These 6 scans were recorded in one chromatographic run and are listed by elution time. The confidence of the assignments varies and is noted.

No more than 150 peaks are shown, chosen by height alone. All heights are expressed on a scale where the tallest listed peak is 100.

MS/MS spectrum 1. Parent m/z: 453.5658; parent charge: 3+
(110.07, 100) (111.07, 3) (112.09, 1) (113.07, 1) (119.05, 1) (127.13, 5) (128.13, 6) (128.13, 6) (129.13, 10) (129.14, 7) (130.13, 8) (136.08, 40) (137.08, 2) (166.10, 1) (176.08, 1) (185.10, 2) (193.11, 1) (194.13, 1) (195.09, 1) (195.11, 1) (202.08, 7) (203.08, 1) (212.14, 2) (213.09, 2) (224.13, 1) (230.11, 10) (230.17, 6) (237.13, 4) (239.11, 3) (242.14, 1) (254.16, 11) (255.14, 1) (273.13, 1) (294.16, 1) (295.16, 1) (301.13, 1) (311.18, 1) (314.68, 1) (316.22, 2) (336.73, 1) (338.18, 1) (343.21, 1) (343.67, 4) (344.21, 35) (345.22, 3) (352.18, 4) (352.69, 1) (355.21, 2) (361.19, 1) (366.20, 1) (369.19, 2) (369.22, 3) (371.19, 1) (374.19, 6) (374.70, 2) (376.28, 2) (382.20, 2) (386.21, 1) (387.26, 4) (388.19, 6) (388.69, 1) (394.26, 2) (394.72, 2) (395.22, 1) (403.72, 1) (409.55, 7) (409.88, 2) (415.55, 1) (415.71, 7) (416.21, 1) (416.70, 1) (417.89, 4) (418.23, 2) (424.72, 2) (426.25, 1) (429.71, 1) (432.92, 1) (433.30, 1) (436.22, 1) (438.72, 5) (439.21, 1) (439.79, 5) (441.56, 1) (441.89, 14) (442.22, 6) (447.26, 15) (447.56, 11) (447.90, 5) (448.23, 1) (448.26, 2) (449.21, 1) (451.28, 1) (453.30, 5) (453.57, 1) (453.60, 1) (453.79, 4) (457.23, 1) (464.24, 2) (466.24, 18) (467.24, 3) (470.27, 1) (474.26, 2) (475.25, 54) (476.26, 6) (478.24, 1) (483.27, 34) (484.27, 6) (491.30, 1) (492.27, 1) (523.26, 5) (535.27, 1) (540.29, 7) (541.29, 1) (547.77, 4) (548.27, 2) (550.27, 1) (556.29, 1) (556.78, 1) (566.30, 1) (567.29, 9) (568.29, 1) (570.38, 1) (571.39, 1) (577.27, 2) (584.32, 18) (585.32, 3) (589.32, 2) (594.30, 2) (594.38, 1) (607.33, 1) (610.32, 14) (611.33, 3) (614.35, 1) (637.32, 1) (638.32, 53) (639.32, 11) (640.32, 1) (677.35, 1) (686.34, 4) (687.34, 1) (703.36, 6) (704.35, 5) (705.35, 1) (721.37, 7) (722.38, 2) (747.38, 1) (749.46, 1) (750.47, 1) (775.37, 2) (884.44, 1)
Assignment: [TMT6plex]-NMYHTPRPN - 0.99
Share of listed intensity explained: 76%
Interpreted peaks: 110.07 is H immonium, 111.07 is H immonium 13C, 112.09 is R-NH3 immonium, 127.13 is reporter ion, 128.13 is reporter ion, 128.13 is reporter ion, 129.13 is reporter ion, 129.14 is reporter ion, 130.13 is reporter ion, 136.08 is Y immonium, 137.08 is Y immonium 13C, 213.09 is y2-NH3, 230.11 is y2, 230.17 is whole tag, 239.11 is int. HT, 242.14 is y4^2+, 254.16 is int. PR, 273.13 is int. YH-CO, 301.13 is int. YH, 316.22 is a1, 344.21 is b1, 345.22 is b1 13C, 352.18 is y6-H2O^2+, 352.69 is y6-H2O^2+ 13C, 355.21 is int. TPR, 361.19 is y6^2+, 369.19 is y3-NH3, 386.21 is y3, 388.19 is b4^2+, 388.69 is b4^2+ 13C, 429.71 is b5-H2O^2+, 438.72 is b5^2+, 447.26 is a2, 447.56 is precursor-H2O^3+, 447.90 is precursor-H2O^3+ 13C, 448.23 is precursor-H2O^3+ 13C2, 453.57 is precursor^3+, 466.24 is y4-NH3, 467.24 is y4-NH3 13C, 475.25 is b2, 476.26 is b2 13C, 478.24 is b6-H2O^2+, 483.27 is y4, 484.27 is y4 13C, 556.29 is b7-H2O^2+, 556.78 is b7-NH3^2+, 566.30 is y5-H2O, 567.29 is y5-NH3, 568.29 is y5-NH3 13C, 584.32 is y5, 585.32 is y5 13C, 610.32 is a3, 611.33 is a3 13C, 638.32 is b3, 639.32 is b3 13C, 640.32 is b3 13C2, 703.36 is y6-H2O, 704.35 is y6-NH3, 705.35 is y6-NH3 13C, 721.37 is y6, 722.38 is y6 13C, 747.38 is a4, 775.37 is b4, 884.44 is y7

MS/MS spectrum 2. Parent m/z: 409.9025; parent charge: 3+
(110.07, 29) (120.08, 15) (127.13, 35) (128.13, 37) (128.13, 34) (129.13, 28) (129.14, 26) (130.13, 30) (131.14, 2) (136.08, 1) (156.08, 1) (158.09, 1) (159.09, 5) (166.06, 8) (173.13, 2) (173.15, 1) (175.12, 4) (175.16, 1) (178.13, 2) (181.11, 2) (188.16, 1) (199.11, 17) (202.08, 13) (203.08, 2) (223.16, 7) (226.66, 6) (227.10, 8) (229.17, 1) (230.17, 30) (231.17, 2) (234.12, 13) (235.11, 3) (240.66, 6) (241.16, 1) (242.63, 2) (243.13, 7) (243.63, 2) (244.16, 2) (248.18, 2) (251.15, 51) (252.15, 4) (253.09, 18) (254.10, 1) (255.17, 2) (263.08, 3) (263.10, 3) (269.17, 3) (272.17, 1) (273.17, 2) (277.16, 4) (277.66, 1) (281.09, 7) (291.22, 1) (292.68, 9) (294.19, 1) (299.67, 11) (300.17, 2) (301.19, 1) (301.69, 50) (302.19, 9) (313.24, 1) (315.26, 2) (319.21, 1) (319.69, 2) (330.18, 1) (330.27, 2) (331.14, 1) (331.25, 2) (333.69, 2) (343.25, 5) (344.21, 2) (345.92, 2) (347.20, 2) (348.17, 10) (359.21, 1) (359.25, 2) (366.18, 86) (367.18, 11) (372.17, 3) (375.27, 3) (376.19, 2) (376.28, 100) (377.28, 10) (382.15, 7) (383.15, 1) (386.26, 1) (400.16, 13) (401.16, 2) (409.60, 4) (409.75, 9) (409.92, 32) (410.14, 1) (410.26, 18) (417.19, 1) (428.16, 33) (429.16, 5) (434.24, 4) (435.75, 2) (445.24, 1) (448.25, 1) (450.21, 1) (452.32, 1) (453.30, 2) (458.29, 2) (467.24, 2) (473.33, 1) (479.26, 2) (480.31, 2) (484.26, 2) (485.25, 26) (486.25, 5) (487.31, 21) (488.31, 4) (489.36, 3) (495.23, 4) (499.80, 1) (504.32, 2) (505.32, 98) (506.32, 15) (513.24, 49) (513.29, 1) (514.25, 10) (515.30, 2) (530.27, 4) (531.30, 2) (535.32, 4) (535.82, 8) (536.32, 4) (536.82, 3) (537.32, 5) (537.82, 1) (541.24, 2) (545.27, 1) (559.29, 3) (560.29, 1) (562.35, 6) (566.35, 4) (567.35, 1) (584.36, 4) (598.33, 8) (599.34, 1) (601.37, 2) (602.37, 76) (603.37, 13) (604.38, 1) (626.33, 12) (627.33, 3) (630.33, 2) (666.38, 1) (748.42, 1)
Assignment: LHDFIPEK[TMT6plex] - 0.99
Share of listed intensity explained: 75%
Interpreted peaks: 110.07 is H immonium, 120.08 is F immonium, 127.13 is reporter ion, 128.13 is reporter ion, 128.13 is reporter ion, 129.13 is reporter ion, 129.14 is reporter ion, 130.13 is reporter ion, 131.14 is reporter ion, 199.11 is int. PE-CO, 223.16 is a2, 227.10 is int. PE, 230.17 is whole tag, 231.17 is whole tag 13C, 235.11 is int. DF-CO, 244.16 is y2-H2O^2+, 251.15 is b2, 252.15 is b2 13C, 253.09 is int. HD, 254.10 is int. HD 13C, 263.10 is int. DF, 292.68 is y3-H2O^2+, 301.69 is y3^2+, 302.19 is y3^2+ 13C, 348.17 is b3-H2O, 359.25 is y1-NH3, 366.18 is b3, 367.18 is b3 13C, 376.19 is int. DFI, 376.28 is y1, 377.28 is y1 13C, 400.16 is int. HDF, 401.16 is int. HDF 13C, 485.25 is a4, 486.25 is a4 13C, 487.31 is y2-H2O, 488.31 is y2-H2O 13C, 495.23 is b4-H2O, 505.32 is y2, 506.32 is y2 13C, 513.24 is b4, 514.25 is b4 13C, 584.36 is y3-H2O, 598.33 is a5, 599.34 is a5 13C, 602.37 is y3, 603.37 is y3 13C, 604.38 is y3 13C2, 626.33 is b5, 627.33 is b5 13C

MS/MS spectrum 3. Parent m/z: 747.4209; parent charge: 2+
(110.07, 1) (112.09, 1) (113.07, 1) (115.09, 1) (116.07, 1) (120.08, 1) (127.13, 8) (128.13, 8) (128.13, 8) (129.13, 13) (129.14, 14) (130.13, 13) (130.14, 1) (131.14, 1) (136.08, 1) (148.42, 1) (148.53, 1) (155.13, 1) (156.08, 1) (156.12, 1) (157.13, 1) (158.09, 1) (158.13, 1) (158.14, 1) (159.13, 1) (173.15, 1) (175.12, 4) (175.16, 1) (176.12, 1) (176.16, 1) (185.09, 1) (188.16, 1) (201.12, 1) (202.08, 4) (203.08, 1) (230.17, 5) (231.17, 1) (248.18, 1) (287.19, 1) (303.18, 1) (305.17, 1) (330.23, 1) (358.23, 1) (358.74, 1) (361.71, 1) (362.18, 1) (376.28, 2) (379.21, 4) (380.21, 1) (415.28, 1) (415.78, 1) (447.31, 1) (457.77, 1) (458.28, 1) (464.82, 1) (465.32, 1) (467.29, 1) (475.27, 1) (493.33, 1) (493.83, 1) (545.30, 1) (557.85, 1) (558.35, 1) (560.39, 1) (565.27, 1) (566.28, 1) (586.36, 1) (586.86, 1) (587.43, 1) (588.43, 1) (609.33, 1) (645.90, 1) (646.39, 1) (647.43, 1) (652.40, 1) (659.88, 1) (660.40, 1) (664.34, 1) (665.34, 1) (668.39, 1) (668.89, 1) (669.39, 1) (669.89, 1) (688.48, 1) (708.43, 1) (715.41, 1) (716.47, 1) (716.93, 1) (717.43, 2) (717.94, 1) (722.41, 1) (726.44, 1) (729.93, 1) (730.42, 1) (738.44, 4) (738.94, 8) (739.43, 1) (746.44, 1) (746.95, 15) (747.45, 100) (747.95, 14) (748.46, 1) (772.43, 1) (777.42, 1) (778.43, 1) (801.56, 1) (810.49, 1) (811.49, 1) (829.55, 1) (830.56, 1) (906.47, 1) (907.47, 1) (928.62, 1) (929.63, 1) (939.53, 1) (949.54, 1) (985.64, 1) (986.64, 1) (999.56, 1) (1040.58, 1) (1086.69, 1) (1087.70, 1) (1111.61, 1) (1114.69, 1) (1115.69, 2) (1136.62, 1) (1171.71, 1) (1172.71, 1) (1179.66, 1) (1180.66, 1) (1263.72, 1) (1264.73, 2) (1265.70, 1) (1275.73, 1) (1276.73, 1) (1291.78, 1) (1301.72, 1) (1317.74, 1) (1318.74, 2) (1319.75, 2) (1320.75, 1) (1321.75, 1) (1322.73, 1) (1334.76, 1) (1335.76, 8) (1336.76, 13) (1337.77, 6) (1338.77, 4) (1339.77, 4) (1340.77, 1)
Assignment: [TMT6plex]-GAHNLLNLEGAR - 0.75; none of these - 0.25
Interpreted peaks: 110.07 is H immonium, 112.09 is R-NH3 immonium, 127.13 is reporter ion, 128.13 is reporter ion, 128.13 is reporter ion, 129.13 is reporter ion, 129.14 is reporter ion, 130.13 is reporter ion, 130.14 is reporter ion, 131.14 is reporter ion, 158.09 is y1-NH3, 175.12 is y1, 176.12 is y1 13C, 230.17 is whole tag, 231.17 is whole tag 13C, 287.19 is b1, 303.18 is y3, 330.23 is a2, 358.23 is b2, 467.29 is a3, 475.27 is b7^2+, 545.30 is y5, 609.33 is b4, 722.41 is b5, 772.43 is y7, 949.54 is b7, 999.56 is y9, 1136.62 is y10, 1301.72 is b11-H2O

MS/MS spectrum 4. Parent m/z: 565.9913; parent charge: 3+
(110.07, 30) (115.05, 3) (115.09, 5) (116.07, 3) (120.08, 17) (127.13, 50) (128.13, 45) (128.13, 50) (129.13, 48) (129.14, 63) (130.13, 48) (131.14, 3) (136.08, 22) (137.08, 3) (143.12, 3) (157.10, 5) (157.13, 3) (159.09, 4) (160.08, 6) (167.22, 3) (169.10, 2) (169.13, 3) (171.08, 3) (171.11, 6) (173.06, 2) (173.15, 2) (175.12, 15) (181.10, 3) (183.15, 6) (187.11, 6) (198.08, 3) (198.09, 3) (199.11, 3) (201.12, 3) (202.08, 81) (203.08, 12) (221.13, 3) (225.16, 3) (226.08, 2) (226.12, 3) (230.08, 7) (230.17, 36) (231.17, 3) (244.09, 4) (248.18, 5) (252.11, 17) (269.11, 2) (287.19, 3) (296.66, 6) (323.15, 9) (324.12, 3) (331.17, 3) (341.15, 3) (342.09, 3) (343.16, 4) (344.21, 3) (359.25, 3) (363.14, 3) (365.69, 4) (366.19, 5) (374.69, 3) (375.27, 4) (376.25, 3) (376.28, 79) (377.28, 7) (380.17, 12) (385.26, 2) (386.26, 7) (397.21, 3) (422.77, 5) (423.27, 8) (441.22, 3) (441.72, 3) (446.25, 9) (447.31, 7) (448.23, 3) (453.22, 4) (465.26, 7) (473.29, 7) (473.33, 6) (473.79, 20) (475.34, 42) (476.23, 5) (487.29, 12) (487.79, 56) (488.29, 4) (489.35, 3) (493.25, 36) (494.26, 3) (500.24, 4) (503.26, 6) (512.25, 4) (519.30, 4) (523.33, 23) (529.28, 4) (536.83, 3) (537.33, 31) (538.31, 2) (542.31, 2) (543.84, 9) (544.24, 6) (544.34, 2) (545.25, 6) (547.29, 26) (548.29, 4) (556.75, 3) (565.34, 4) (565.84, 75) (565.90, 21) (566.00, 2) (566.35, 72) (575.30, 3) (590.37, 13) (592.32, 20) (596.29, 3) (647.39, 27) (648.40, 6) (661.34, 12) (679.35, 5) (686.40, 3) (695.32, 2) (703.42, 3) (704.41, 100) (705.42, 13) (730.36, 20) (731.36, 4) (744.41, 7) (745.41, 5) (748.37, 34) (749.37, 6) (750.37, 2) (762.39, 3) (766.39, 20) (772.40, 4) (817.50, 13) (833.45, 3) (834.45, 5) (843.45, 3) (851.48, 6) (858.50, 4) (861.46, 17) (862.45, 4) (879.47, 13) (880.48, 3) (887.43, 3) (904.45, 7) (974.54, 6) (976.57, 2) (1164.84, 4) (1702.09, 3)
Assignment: NHAGIVSSLIGGDVK[TMT6plex] - 0.99
Share of listed intensity explained: 54% | From protein: F0F1 ATP synthase subunit epsilon (EU348_11315, A0A411DN04) | Location: 34-48
Interpreted peaks: 110.07 is H immonium, 115.05 is int. GG, 127.13 is reporter ion, 128.13 is reporter ion, 128.13 is reporter ion, 129.13 is reporter ion, 129.14 is reporter ion, 130.13 is reporter ion, 131.14 is reporter ion, 143.12 is int. GI-CO, 169.10 is int. VS-H2O, 171.11 is int. GI, 173.06 is int. GD, 187.11 is int. VS, 201.12 is int. SL, 230.08 is int. GGD, 230.17 is whole tag, 231.17 is whole tag 13C, 252.11 is b2, 296.66 is b6^2+, 323.15 is b3, 331.17 is b7-H2O^2+, 343.16 is int. IGGD, 359.25 is y1-NH3, 363.14 is b4-NH3, 374.69 is b8-H2O^2+, 376.28 is y1, 377.28 is y1 13C, 380.17 is b4, 465.26 is a5, 475.34 is y2, 476.23 is b5-NH3, 493.25 is b5, 494.26 is b5 13C, 566.00 is precursor^3+, 575.30 is b6-NH3, 590.37 is y3, 592.32 is b6, 647.39 is y4, 648.40 is y4 13C, 661.34 is b7-H2O, 679.35 is b7, 686.40 is y5-H2O, 704.41 is y5, 705.42 is y5 13C, 748.37 is b8-H2O, 749.37 is b8-H2O 13C, 750.37 is b8-H2O 13C2, 766.39 is b8, 817.50 is y6, 851.48 is a9, 861.46 is b9-H2O, 879.47 is b9, 880.48 is b9 13C, 974.54 is b10-H2O

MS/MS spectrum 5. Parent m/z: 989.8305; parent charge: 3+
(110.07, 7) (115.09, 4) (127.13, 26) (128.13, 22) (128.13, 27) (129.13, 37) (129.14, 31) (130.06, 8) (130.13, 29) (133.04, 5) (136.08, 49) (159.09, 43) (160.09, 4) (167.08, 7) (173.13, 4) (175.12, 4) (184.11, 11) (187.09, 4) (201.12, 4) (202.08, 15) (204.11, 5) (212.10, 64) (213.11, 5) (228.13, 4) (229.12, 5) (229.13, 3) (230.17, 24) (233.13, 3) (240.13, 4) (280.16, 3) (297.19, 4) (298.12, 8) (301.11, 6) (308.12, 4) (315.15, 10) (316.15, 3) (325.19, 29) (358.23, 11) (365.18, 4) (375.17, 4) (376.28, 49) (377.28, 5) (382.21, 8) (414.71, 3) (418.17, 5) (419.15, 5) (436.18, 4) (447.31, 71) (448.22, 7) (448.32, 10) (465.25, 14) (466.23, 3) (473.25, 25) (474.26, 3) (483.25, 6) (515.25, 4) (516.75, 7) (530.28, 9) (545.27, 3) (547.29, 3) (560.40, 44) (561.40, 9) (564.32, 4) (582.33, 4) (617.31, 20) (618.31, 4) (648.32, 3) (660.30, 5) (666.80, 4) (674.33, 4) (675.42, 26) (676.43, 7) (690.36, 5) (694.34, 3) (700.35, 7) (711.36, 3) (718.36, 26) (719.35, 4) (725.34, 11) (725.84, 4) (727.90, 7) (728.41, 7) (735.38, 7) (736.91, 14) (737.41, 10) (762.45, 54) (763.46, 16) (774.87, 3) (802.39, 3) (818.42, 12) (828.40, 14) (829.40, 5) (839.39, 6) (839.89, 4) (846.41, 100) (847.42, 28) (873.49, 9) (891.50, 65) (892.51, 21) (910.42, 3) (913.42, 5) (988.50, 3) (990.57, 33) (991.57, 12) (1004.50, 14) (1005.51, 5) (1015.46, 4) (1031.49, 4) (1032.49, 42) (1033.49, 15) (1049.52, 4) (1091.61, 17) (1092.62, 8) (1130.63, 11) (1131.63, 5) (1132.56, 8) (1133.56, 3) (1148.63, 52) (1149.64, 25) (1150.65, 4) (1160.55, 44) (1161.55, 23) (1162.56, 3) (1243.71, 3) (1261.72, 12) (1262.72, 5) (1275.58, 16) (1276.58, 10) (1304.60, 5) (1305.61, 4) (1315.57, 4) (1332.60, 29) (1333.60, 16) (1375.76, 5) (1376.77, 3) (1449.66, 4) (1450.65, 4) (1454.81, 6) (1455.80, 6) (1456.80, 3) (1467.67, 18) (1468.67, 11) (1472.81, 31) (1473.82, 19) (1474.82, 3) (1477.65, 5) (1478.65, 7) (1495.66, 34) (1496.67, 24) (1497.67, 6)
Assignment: [TMT6plex]-QDGSTQWQN[Deamidated]GYPNLGTVESDIAK[TMT6plex] - 0.90
Share of listed intensity explained: 85%
Interpreted peaks: 127.13 is reporter ion, 128.13 is reporter ion, 128.13 is reporter ion, 129.13 is reporter ion, 129.14 is reporter ion, 130.13 is reporter ion, 136.08 is Y immonium, 159.09 is W immonium, 160.09 is W immonium 13C, 173.13 is int. TV-CO, 184.11 is int. PN-CO, 201.12 is int. TV, 212.10 is int. PN, 213.11 is int. PN 13C, 228.13 is int. NL, 229.12 is int. VE, 230.17 is whole tag, 301.11 is int. QN[Deamidated]G, 315.15 is int. QW, 316.15 is int. VES, 325.19 is int. PNL, 358.23 is b1, 375.17 is int. YPN, 376.28 is y1, 377.28 is y1 13C, 382.21 is int. PNLG, 447.31 is y2, 448.32 is y2 13C, 473.25 is b2, 474.26 is b2 13C, 483.25 is int. PNLGT, 530.28 is b3, 560.40 is y3, 561.40 is y3 13C, 582.33 is int. PNLGTV, 617.31 is b4, 618.31 is b4 13C, 675.42 is y4, 676.43 is y4 13C, 690.36 is a5, 700.35 is b5-H2O, 718.36 is b5, 727.90 is y12-H2O^2+, 728.41 is y12-H2O^2+ 13C, 736.91 is y12^2+, 737.41 is y12^2+ 13C, 762.45 is y5, 763.46 is y5 13C, 818.42 is a6, 828.40 is b6-H2O, 829.40 is b6-H2O 13C, 846.41 is b6, 847.42 is b6 13C, 873.49 is y6-H2O, 891.50 is y6, 892.51 is y6 13C, 1004.50 is a7, 1005.51 is a7 13C, 1015.46 is b7-NH3, 1032.49 is b7, 1033.49 is b7 13C, 1091.61 is y8, 1092.62 is y8 13C, 1130.63 is y9-H2O, 1131.63 is y9-H2O 13C, 1132.56 is a8, 1133.56 is a8 13C, 1148.63 is y9, 1149.64 is y9 13C, 1150.65 is y9 13C2, 1160.55 is b8, 1161.55 is b8 13C, 1162.56 is b8 13C2, 1243.71 is y10-H2O, 1261.72 is y10, 1262.72 is y10 13C, 1275.58 is b9, 1276.58 is b9 13C, 1304.60 is a10, 1305.61 is a10 13C, 1315.57 is b10-NH3, 1332.60 is b10, 1333.60 is b10 13C, 1375.76 is y11, 1376.77 is y11 13C, 1454.81 is y12-H2O, 1455.80 is y12-H2O 13C, 1456.80 is y12-H2O 13C2, 1467.67 is a11, 1468.67 is a11 13C, 1472.81 is y12, 1473.82 is y12 13C, 1474.82 is y12 13C2, 1477.65 is b11-H2O, 1478.65 is b11-NH3, 1495.66 is b11, 1496.67 is b11 13C, 1497.67 is b11 13C2

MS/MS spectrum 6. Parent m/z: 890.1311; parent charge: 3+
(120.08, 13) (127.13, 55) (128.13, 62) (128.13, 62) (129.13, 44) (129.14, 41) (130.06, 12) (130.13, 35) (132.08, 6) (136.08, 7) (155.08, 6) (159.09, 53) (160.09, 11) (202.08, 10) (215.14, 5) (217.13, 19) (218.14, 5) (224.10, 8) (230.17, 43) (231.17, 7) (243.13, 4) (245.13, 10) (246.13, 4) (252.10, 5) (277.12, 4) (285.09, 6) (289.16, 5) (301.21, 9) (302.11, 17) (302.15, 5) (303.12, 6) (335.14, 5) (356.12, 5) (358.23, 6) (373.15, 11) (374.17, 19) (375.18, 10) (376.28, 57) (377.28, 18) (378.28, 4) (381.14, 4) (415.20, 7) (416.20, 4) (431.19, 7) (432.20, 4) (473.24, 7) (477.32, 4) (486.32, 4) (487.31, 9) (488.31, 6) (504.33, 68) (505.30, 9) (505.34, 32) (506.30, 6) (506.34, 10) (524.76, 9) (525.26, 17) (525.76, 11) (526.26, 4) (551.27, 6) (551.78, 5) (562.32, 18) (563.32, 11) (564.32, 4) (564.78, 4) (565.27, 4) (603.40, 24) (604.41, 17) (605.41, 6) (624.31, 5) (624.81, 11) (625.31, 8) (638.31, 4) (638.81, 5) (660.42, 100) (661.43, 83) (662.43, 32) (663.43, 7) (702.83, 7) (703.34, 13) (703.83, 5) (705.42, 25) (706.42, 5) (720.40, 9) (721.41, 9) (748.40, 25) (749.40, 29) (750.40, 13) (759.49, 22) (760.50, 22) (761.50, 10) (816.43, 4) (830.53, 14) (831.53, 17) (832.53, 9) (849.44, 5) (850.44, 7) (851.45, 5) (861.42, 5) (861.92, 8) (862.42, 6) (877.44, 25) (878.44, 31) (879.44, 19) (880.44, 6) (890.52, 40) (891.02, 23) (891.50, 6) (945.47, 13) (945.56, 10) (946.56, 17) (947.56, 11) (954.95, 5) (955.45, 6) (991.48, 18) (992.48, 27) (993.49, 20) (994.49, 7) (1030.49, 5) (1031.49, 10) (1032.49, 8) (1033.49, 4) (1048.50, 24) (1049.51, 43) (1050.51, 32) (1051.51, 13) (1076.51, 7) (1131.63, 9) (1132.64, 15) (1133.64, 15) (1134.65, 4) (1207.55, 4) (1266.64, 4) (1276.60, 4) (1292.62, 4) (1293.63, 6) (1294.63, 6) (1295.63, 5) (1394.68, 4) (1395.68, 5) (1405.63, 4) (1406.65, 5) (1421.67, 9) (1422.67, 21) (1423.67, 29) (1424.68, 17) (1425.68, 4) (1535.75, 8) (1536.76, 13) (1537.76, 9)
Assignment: [TMT6plex]-AGFGWENGPFEIWDAVGVQK[TMT6plex] as its M+3 isotope - 0.99
Share of listed intensity explained: 80%
Interpreted peaks: 120.08 is F immonium, 127.13 is reporter ion, 128.13 is reporter ion, 128.13 is reporter ion, 129.13 is reporter ion, 129.14 is reporter ion, 130.13 is reporter ion, 155.08 is int. GP, 159.09 is W immonium, 160.09 is W immonium 13C, 215.14 is int. EI-CO, 217.13 is int. PF-CO, 218.14 is int. PF-CO 13C, 230.17 is whole tag, 231.17 is whole tag 13C, 243.13 is int. EI, 245.13 is int. PF, 277.12 is int. FE, 301.21 is b1, 302.11 is int. WD, 302.15 is int. GPF, 303.12 is int. WD 13C, 358.23 is b2, 373.15 is int. GWE, 374.17 is int. PFE, 375.18 is int. PFE 13C, 376.28 is y1, 377.28 is y1 13C, 378.28 is y1 13C2, 415.20 is int. IWD, 416.20 is int. IWD 13C, 431.19 is int. GPFE, 432.20 is int. GPFE 13C, 486.32 is y2-H2O, 487.31 is y2-NH3, 488.31 is y2-NH3 13C, 504.33 is y2, 505.30 is b3, 505.34 is y2 13C, 506.30 is b3 13C, 506.34 is y2 13C2, 562.32 is b4, 563.32 is b4 13C, 564.32 is b4 13C2, 603.40 is y3, 604.41 is y3 13C, 605.41 is y3 13C2, 660.42 is y4, 661.43 is y4 13C, 662.43 is y4 13C2, 663.43 is y4 13C3, 720.40 is a5, 721.41 is a5 13C, 748.40 is b5, 749.40 is b5 13C, 750.40 is b5 13C2, 759.49 is y5, 760.50 is y5 13C, 761.50 is y5 13C2, 830.53 is y6, 831.53 is y6 13C, 832.53 is y6 13C2, 849.44 is a6, 850.44 is a6 13C, 851.45 is a6 13C2, 877.44 is b6, 878.44 is b6 13C, 879.44 is b6 13C2, 945.56 is y7, 946.56 is y7 13C, 947.56 is y7 13C2, 991.48 is b7, 992.48 is b7 13C, 993.49 is b7 13C2, 994.49 is b7 13C3, 1030.49 is b8-H2O, 1031.49 is b8-H2O 13C, 1032.49 is b8-H2O 13C2, 1033.49 is b8-H2O 13C3, 1048.50 is b8, 1049.51 is b8 13C, 1050.51 is b8 13C2, 1051.51 is b8 13C3, 1131.63 is y8, 1132.64 is y8 13C, 1133.64 is y8 13C2, 1134.65 is y8 13C3, 1292.62 is b10, 1293.63 is b10 13C, 1294.63 is b10 13C2, 1295.63 is b10 13C3, 1421.67 is b11, 1422.67 is b11 13C, 1423.67 is b11 13C2, 1424.68 is b11 13C3

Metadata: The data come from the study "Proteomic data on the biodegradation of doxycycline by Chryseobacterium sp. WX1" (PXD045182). The origin of the sample is Chryseobacterium sp. P567. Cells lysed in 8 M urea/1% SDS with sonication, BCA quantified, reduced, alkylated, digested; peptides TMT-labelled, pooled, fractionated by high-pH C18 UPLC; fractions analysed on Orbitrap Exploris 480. Recorded for this sample: strain: WX1; material: cells; time: 24 h; medium: doxycycline degradation medium. enzyme=trypsin. The spectra come from Orbitrap Exploris 480, and fragmentation was by HCD.